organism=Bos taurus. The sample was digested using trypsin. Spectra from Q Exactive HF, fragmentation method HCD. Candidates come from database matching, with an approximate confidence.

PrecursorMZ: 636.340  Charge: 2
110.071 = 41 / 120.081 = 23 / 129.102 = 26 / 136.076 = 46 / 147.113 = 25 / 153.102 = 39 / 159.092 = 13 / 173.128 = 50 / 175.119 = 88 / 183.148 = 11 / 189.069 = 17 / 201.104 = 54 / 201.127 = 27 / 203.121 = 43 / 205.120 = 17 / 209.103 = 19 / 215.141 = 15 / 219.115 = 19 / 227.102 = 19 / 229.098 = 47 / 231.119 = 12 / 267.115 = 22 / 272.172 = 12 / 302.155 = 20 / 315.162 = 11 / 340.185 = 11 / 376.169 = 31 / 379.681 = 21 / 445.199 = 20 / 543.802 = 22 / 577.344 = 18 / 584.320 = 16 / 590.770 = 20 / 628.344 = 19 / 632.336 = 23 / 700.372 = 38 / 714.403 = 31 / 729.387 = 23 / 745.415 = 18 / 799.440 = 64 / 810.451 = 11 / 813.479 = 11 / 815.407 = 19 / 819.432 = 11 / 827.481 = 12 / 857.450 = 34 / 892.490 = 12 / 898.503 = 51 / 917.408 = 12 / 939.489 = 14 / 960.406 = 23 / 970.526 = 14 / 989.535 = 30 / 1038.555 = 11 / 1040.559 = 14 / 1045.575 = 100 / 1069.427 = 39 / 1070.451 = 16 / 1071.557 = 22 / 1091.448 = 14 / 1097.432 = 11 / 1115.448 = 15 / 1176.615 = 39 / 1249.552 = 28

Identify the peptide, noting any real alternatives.
- SIEDIHAFAIR 0.90
- MGLIQTPDQLR 0.05
The evidence is split between these peptides.

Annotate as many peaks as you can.
imm. H (110.071); imm. F (120.081); a2 (173.128); y1 (175.119); y5 (577.344); y6 (714.403); y7 (827.481); y9 (1071.557)
Looks chimeric with: PMFVVNTNVPR [z=2] - b2 (229.098); y2 (272.172); b3 (376.169); y6 (700.372); y7 (799.440); y8 (898.503); y9 (1045.575); y10 (1176.615)